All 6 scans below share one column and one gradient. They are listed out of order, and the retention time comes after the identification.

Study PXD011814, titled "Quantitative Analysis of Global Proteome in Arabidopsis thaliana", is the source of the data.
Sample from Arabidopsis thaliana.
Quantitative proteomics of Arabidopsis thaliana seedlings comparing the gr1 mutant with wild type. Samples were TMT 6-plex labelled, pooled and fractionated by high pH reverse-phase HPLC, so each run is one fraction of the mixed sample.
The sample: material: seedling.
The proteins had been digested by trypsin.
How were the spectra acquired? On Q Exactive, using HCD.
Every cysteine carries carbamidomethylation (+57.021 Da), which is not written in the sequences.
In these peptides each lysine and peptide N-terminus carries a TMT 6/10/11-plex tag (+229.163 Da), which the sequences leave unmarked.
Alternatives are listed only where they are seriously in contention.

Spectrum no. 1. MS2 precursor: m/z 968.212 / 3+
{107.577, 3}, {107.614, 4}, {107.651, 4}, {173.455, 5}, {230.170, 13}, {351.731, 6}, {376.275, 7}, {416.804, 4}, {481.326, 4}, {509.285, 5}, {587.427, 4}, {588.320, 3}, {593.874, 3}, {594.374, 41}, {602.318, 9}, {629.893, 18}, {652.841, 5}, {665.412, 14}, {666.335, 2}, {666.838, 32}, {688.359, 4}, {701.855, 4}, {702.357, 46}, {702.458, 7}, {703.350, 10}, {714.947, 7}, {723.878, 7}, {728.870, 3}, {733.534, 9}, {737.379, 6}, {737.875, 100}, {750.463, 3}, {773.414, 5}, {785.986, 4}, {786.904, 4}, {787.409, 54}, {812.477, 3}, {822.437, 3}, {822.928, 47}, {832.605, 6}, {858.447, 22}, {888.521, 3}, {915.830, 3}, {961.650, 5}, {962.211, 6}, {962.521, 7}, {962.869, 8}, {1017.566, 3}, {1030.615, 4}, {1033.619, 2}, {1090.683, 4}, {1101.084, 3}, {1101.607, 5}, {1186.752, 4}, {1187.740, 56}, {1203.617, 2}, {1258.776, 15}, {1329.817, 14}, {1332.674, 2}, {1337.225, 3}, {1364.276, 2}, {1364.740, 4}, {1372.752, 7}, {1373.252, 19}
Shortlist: {"KDGEEGEEAAVAAPEEVKK": "99%"}
Ions assigned:
{107.577, 3} = ?, {107.614, 4} = ?, {107.651, 4} = ?, {173.455, 5} = ?, {230.170, 13} = cleaved tag, {351.731, 6} = b(2) 2+, {376.275, 7} = y(1), {416.804, 4} = y(3) 2+, {481.326, 4} = y(4) 2+, {509.285, 5} = b(5) 2+, {587.427, 4} = b(1), {588.320, 3} = ?, {593.874, 3} = ?, {594.374, 41} = y(6) 2+, {602.318, 9} = b(7) 2+, {629.893, 18} = y(7) 2+, {652.841, 5} = ?, {665.412, 14} = y(8) 2+, {666.335, 2} = ?, {666.838, 32} = b(8) 2+, {688.359, 4} = ?, {701.855, 4} = ?, {702.357, 46} = b(9) 2+, {702.458, 7} = b(2), {703.350, 10} = ?, {714.947, 7} = y(9) 2+, {723.878, 7} = ?, {728.870, 3} = b(10)-H2O 2+, {733.534, 9} = y(2), {737.379, 6} = ?, {737.875, 100} = b(10) 2+, {750.463, 3} = y(10) 2+, {773.414, 5} = ?, {785.986, 4} = y(11) 2+, {786.904, 4} = ?, {787.409, 54} = b(11) 2+, {812.477, 3} = internal-PEEVK, {822.437, 3} = ?, {822.928, 47} = b(12) 2+, {832.605, 6} = y(3), {858.447, 22} = b(13) 2+, {888.521, 3} = b(4), {915.830, 3} = ?, {961.650, 5} = y(4), {962.211, 6} = precursor-H2O 3+, {962.521, 7} = ?, {962.869, 8} = ?, {1017.566, 3} = b(5), {1030.615, 4} = ?, {1033.619, 2} = ?, {1090.683, 4} = y(5), {1101.084, 3} = y(17) 2+, {1101.607, 5} = ?, {1186.752, 4} = ?, {1187.740, 56} = y(6), {1203.617, 2} = b(7), {1258.776, 15} = y(7), {1329.817, 14} = y(8), {1332.674, 2} = b(8), {1337.225, 3} = ?, {1364.276, 2} = ?, {1364.740, 4} = ?, {1372.752, 7} = ?, {1373.252, 19} = ?
Elution time: 18.9 minutes

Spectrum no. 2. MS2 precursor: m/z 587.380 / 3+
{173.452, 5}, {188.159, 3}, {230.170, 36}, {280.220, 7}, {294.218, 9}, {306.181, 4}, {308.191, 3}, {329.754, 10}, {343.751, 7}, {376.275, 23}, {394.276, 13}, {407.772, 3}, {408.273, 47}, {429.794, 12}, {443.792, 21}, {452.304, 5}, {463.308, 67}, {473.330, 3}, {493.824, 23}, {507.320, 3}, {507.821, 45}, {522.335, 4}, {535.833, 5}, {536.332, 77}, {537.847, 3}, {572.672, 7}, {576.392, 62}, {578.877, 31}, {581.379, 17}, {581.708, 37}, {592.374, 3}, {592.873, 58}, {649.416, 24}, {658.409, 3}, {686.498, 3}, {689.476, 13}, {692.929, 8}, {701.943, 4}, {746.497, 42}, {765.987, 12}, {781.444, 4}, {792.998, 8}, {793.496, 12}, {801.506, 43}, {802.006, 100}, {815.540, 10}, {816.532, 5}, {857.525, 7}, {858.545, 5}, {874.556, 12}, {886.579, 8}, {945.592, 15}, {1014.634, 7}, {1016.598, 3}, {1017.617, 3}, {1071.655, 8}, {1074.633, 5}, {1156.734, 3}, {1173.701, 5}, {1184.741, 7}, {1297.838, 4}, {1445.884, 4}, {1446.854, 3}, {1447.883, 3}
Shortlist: {"KVEAQGLLSK": "99%"}
Ions assigned:
{173.452, 5} = ?, {188.159, 3} = ?, {230.170, 36} = cleaved tag, {280.220, 7} = ?, {294.218, 9} = b(1) 2+, {306.181, 4} = ?, {308.191, 3} = ?, {329.754, 10} = ?, {343.751, 7} = b(2) 2+, {376.275, 23} = y(1), {394.276, 13} = ?, {407.772, 3} = ?, {408.273, 47} = b(3) 2+, {429.794, 12} = ?, {443.792, 21} = b(4) 2+, {452.304, 5} = ?, {463.308, 67} = y(2), {473.330, 3} = ?, {493.824, 23} = ?, {507.320, 3} = ?, {507.821, 45} = b(5) 2+, {522.335, 4} = ?, {535.833, 5} = ?, {536.332, 77} = b(6) 2+, {537.847, 3} = ?, {572.672, 7} = ?, {576.392, 62} = y(3), {578.877, 31} = ?, {581.379, 17} = precursor-H2O 3+, {581.708, 37} = precursor-NH3 3+, {592.374, 3} = ?, {592.873, 58} = b(7) 2+, {649.416, 24} = b(8) 2+, {658.409, 3} = ?, {686.498, 3} = b(2), {689.476, 13} = y(4), {692.929, 8} = b(9) 2+, {701.943, 4} = ?, {746.497, 42} = y(5), {765.987, 12} = ?, {781.444, 4} = ?, {792.998, 8} = ?, {793.496, 12} = ?, {801.506, 43} = ?, {802.006, 100} = ?, {815.540, 10} = b(3), {816.532, 5} = ?, {857.525, 7} = y(6)-NH3, {858.545, 5} = ?, {874.556, 12} = y(6), {886.579, 8} = b(4), {945.592, 15} = y(7), {1014.634, 7} = b(5), {1016.598, 3} = ?, {1017.617, 3} = ?, {1071.655, 8} = b(6), {1074.633, 5} = y(8), {1156.734, 3} = ?, {1173.701, 5} = y(9), {1184.741, 7} = b(7), {1297.838, 4} = ?, {1445.884, 4} = ?, {1446.854, 3} = ?, {1447.883, 3} = ?
Elution time: 21.5 minutes

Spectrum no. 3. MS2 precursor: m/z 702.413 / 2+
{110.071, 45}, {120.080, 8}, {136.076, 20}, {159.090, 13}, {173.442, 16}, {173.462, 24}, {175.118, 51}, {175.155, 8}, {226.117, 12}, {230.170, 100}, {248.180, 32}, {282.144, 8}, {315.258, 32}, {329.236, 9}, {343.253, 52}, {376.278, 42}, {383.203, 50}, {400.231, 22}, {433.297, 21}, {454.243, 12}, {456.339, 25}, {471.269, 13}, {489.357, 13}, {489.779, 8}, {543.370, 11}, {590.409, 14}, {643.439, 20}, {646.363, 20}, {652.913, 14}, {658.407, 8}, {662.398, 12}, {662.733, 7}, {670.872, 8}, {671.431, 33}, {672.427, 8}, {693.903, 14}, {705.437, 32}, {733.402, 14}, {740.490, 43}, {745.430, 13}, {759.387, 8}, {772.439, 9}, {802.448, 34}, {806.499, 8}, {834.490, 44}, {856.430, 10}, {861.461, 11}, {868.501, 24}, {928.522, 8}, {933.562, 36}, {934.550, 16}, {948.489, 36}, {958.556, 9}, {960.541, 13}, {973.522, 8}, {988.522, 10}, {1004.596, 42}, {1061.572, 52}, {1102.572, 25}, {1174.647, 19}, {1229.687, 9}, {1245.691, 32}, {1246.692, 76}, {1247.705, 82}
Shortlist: {"LLSQYVAPQR": "99%"}
Ions assigned:
{110.071, 45} = ?, {120.080, 8} = ?, {136.076, 20} = Imm-Y, {159.090, 13} = ?, {173.442, 16} = ?, {173.462, 24} = ?, {175.118, 51} = y(1), {175.155, 8} = ?, {226.117, 12} = ?, {230.170, 100} = cleaved tag, {248.180, 32} = ?, {282.144, 8} = ?, {315.258, 32} = a(1), {329.236, 9} = ?, {343.253, 52} = b(1), {376.278, 42} = ?, {383.203, 50} = y(3)-NH3, {400.231, 22} = y(3), {433.297, 21} = ?, {454.243, 12} = y(4)-NH3, {456.339, 25} = b(2), {471.269, 13} = y(4), {489.357, 13} = ?, {489.779, 8} = ?, {543.370, 11} = b(3), {590.409, 14} = ?, {643.439, 20} = ?, {646.363, 20} = ?, {652.913, 14} = ?, {658.407, 8} = ?, {662.398, 12} = ?, {662.733, 7} = ?, {670.872, 8} = ?, {671.431, 33} = b(4), {672.427, 8} = ?, {693.903, 14} = precursor-NH3 2+, {705.437, 32} = ?, {733.402, 14} = y(6), {740.490, 43} = ?, {745.430, 13} = ?, {759.387, 8} = ?, {772.439, 9} = ?, {802.448, 34} = ?, {806.499, 8} = a(5), {834.490, 44} = b(5), {856.430, 10} = ?, {861.461, 11} = y(7), {868.501, 24} = ?, {928.522, 8} = ?, {933.562, 36} = b(6), {934.550, 16} = ?, {948.489, 36} = y(8), {958.556, 9} = ?, {960.541, 13} = ?, {973.522, 8} = ?, {988.522, 10} = ?, {1004.596, 42} = b(7), {1061.572, 52} = y(9), {1102.572, 25} = ?, {1174.647, 19} = ?, {1229.687, 9} = ?, {1245.691, 32} = ?, {1246.692, 76} = ?, {1247.705, 82} = ?
Likely interfering peptide: LSSEVGWNHYDTIK, charge 3, m/z 703.05; its peaks: y(1) 376.278, y(2) 489.357, y(3) 590.409, b(4) 646.363, y(4) 705.437, b(5) 745.430, b(6) 802.448, y(5) 868.501, b(8) 1102.572
Elution time: 24.8 minutes

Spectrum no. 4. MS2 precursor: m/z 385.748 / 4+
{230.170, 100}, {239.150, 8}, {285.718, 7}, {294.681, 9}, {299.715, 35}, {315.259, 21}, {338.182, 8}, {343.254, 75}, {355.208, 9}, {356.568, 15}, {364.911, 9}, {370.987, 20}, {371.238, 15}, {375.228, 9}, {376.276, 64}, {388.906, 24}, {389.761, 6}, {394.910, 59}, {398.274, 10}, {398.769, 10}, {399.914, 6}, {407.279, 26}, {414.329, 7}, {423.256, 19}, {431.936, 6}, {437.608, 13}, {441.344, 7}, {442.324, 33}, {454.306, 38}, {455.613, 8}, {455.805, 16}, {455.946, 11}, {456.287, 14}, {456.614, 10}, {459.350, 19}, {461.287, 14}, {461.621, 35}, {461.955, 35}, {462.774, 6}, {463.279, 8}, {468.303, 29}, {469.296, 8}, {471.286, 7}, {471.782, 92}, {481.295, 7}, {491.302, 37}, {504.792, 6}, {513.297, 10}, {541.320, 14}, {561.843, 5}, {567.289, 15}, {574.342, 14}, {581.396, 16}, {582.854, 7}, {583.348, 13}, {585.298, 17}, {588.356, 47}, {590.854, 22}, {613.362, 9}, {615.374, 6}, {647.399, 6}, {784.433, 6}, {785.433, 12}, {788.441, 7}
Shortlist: {"LVRPTRPDK": "99%"}
Ions assigned:
{230.170, 100} = cleaved tag, {239.150, 8} = ?, {285.718, 7} = ?, {294.681, 9} = y(3) 2+, {299.715, 35} = b(3) 2+, {315.259, 21} = a(1), {338.182, 8} = ?, {343.254, 75} = b(1), {355.208, 9} = internal-RPT, {356.568, 15} = ?, {364.911, 9} = ?, {370.987, 20} = ?, {371.238, 15} = ?, {375.228, 9} = ?, {376.276, 64} = y(1), {388.906, 24} = b(8) 3+, {389.761, 6} = b(5)-H2O 2+, {394.910, 59} = ?, {398.274, 10} = ?, {398.769, 10} = b(5) 2+, {399.914, 6} = y(8) 3+, {407.279, 26} = ?, {414.329, 7} = a(2), {423.256, 19} = y(5) 2+, {431.936, 6} = ?, {437.608, 13} = ?, {441.344, 7} = ?, {442.324, 33} = b(2), {454.306, 38} = ?, {455.613, 8} = ?, {455.805, 16} = ?, {455.946, 11} = ?, {456.287, 14} = ?, {456.614, 10} = ?, {459.350, 19} = ?, {461.287, 14} = ?, {461.621, 35} = ?, {461.955, 35} = ?, {462.774, 6} = y(6)-H2O 2+, {463.279, 8} = ?, {468.303, 29} = b(6)-NH3 2+, {469.296, 8} = ?, {471.286, 7} = ?, {471.782, 92} = y(6) 2+, {481.295, 7} = ?, {491.302, 37} = y(2), {504.792, 6} = ?, {513.297, 10} = ?, {541.320, 14} = y(7)-NH3 2+, {561.843, 5} = ?, {567.289, 15} = internal-PTRPD, {574.342, 14} = b(8)-NH3 2+, {581.396, 16} = b(3)-NH3, {582.854, 7} = b(8) 2+, {583.348, 13} = ?, {585.298, 17} = ?, {588.356, 47} = y(3), {590.854, 22} = y(8)-NH3 2+, {613.362, 9} = ?, {615.374, 6} = ?, {647.399, 6} = ?, {784.433, 6} = ?, {785.433, 12} = ?, {788.441, 7} = ?
Elution time: 13.2 minutes

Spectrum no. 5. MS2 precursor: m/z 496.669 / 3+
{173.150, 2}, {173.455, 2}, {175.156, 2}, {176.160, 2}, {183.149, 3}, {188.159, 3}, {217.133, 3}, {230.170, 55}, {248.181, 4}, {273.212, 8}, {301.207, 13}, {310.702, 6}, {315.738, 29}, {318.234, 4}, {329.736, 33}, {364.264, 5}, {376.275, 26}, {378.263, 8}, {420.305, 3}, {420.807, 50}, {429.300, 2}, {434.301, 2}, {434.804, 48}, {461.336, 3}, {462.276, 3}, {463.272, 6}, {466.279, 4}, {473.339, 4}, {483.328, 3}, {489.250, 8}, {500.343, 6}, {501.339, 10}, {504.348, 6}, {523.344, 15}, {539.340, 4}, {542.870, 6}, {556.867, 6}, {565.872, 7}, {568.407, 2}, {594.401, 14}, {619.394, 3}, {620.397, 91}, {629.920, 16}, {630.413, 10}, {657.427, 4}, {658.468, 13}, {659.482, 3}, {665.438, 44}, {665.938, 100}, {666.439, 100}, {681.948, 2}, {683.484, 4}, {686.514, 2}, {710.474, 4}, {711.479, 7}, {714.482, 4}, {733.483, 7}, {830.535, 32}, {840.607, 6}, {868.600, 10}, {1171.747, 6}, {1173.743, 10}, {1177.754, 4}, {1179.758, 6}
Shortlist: {"AKPLPFK": "99%"}
Ions assigned:
{173.150, 2} = ?, {173.455, 2} = ?, {175.156, 2} = ?, {176.160, 2} = ?, {183.149, 3} = ?, {188.159, 3} = ?, {217.133, 3} = ?, {230.170, 55} = cleaved tag, {248.181, 4} = ?, {273.212, 8} = a(1), {301.207, 13} = b(1), {310.702, 6} = y(3) 2+, {315.738, 29} = ?, {318.234, 4} = ?, {329.736, 33} = b(2) 2+, {364.264, 5} = ?, {376.275, 26} = y(1), {378.263, 8} = b(3) 2+, {420.305, 3} = ?, {420.807, 50} = ?, {429.300, 2} = ?, {434.301, 2} = ?, {434.804, 48} = b(4) 2+, {461.336, 3} = ?, {462.276, 3} = ?, {463.272, 6} = ?, {466.279, 4} = ?, {473.339, 4} = ?, {483.328, 3} = b(5) 2+, {489.250, 8} = ?, {500.343, 6} = ?, {501.339, 10} = ?, {504.348, 6} = ?, {523.344, 15} = y(2), {539.340, 4} = ?, {542.870, 6} = ?, {556.867, 6} = b(6) 2+, {565.872, 7} = ?, {568.407, 2} = ?, {594.401, 14} = y(6) 2+, {619.394, 3} = ?, {620.397, 91} = y(3), {629.920, 16} = ?, {630.413, 10} = ?, {657.427, 4} = ?, {658.468, 13} = b(2), {659.482, 3} = ?, {665.438, 44} = ?, {665.938, 100} = ?, {666.439, 100} = ?, {681.948, 2} = ?, {683.484, 4} = ?, {686.514, 2} = ?, {710.474, 4} = ?, {711.479, 7} = ?, {714.482, 4} = ?, {733.483, 7} = y(4), {830.535, 32} = y(5), {840.607, 6} = a(4), {868.600, 10} = b(4), {1171.747, 6} = ?, {1173.743, 10} = ?, {1177.754, 4} = ?, {1179.758, 6} = ?
Elution time: 21.7 minutes

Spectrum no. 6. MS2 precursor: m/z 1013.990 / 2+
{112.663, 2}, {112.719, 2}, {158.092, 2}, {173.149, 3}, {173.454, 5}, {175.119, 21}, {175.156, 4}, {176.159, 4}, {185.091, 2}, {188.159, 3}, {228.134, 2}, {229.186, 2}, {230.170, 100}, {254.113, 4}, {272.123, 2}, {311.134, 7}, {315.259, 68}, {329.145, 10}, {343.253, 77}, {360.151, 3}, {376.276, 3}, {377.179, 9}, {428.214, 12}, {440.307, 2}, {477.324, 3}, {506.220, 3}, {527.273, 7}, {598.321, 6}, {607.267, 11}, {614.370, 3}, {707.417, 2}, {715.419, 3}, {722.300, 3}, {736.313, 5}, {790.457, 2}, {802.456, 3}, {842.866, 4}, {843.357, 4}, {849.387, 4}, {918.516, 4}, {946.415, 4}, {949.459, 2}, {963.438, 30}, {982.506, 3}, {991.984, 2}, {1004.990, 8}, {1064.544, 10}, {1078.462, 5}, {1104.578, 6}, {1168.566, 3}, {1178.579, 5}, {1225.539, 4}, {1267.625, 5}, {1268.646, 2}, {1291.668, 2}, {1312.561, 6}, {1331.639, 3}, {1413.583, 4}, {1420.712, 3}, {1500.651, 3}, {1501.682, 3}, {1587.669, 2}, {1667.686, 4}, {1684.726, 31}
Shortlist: {"IPSSTSFDNLETESDR": "99%"}
Ions assigned:
{112.663, 2} = ?, {112.719, 2} = ?, {158.092, 2} = y(1)-NH3, {173.149, 3} = ?, {173.454, 5} = ?, {175.119, 21} = y(1), {175.156, 4} = ?, {176.159, 4} = ?, {185.091, 2} = internal-PS, {188.159, 3} = ?, {228.134, 2} = internal-NL, {229.186, 2} = ?, {230.170, 100} = cleaved tag, {254.113, 4} = internal-PSS-H2O, {272.123, 2} = internal-PSS, {311.134, 7} = ?, {315.259, 68} = a(1), {329.145, 10} = ?, {343.253, 77} = b(1), {360.151, 3} = y(3)-NH3, {376.276, 3} = ?, {377.179, 9} = y(3), {428.214, 12} = ?, {440.307, 2} = b(2), {477.324, 3} = ?, {506.220, 3} = y(4), {527.273, 7} = ?, {598.321, 6} = ?, {607.267, 11} = y(5), {614.370, 3} = b(4), {707.417, 2} = ?, {715.419, 3} = b(5), {722.300, 3} = ?, {736.313, 5} = y(6), {790.457, 2} = ?, {802.456, 3} = b(6), {842.866, 4} = y(15) 2+, {843.357, 4} = ?, {849.387, 4} = y(7), {918.516, 4} = ?, {946.415, 4} = y(8)-NH3, {949.459, 2} = ?, {963.438, 30} = y(8), {982.506, 3} = ?, {991.984, 2} = ?, {1004.990, 8} = precursor-H2O 2+, {1064.544, 10} = b(8), {1078.462, 5} = y(9), {1104.578, 6} = ?, {1168.566, 3} = ?, {1178.579, 5} = b(9), {1225.539, 4} = y(10), {1267.625, 5} = ?, {1268.646, 2} = ?, {1291.668, 2} = b(10), {1312.561, 6} = y(11), {1331.639, 3} = ?, {1413.583, 4} = ?, {1420.712, 3} = b(11), {1500.651, 3} = y(13), {1501.682, 3} = ?, {1587.669, 2} = y(14), {1667.686, 4} = y(15)-NH3, {1684.726, 31} = y(15)
Elution time: 25.2 minutes